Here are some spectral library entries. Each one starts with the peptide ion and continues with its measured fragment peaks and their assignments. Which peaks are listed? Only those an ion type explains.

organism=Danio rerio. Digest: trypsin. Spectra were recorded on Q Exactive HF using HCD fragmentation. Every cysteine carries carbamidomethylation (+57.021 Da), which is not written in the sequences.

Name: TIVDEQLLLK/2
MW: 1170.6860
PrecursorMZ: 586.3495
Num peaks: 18
129.10 8 y1-H2O
130.09 4 y1-NH3
147.11 7 y1
185.17 2 internal IV-CO
187.14 100 a2
197.13 3 b2-H2O
213.16 4 internal IV
215.10 2 internal VD
215.14 31 b2
227.18 2 internal LL
260.20 4 y2
373.14 4 internal DEQ
373.28 4 y3
486.22 4 internal DEQL
614.43 3 y5
743.46 9 y6
858.49 16 y7
957.56 46 y8
Assignment confidence: very high, 99%